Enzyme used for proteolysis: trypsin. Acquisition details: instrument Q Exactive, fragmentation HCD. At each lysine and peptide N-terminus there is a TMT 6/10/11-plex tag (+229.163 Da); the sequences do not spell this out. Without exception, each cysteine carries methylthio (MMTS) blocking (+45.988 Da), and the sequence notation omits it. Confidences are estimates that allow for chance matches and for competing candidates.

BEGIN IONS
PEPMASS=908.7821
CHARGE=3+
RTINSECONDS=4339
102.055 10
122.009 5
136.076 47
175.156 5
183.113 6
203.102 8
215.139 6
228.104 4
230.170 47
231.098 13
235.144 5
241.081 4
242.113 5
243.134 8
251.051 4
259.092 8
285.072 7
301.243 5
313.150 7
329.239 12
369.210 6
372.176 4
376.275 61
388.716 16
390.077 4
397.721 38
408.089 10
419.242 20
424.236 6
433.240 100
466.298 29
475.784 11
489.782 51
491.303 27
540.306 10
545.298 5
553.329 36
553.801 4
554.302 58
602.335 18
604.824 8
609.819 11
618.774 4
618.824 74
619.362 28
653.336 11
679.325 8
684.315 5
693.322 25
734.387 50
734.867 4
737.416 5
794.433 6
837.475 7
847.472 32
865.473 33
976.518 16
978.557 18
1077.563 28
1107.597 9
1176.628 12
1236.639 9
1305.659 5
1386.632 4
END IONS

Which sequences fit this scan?
VHSPSGALEECYVTEIDQDK (0.99)

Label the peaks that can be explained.
102.055 -> immonium E, 136.076 -> immonium Y, 203.102 -> internal TE-CO, 215.139 -> internal LE-CO, 230.170 -> whole tag, 231.098 -> internal TE, 241.081 -> internal EE-H2O, 242.113 -> internal PSG, 243.134 -> internal LE, 259.092 -> internal EE, 301.243 -> a1, 313.150 -> internal PSGA, 329.239 -> b1, 369.210 -> b5²⁺, 372.176 -> internal LEE, 376.275 -> y1, 388.716 -> b6-H2O²⁺, 390.077 -> internal EEC-H2O, 397.721 -> b6²⁺, 408.089 -> internal EEC, 424.236 -> y5²⁺, 433.240 -> b7²⁺, 466.298 -> b2, 489.782 -> b8²⁺, 491.303 -> y2, 545.298 -> b9-H2O²⁺, 553.329 -> b3, 554.302 -> b9²⁺, 602.335 -> y3-NH3, 609.819 -> b10-H2O²⁺, 618.824 -> b10²⁺, 619.362 -> y3, 684.315 -> b11-H2O²⁺, 693.322 -> b11²⁺, 734.387 -> y4, 737.416 -> b5, 794.433 -> b6, 837.475 -> a7, 847.472 -> y5, 865.473 -> b7, 976.518 -> y6, 978.557 -> b8, 1077.563 -> y7, 1107.597 -> b9, 1176.628 -> y8, 1236.639 -> b10

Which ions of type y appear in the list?
y1, y2, y3, y4, y5, y6, y7 and y8.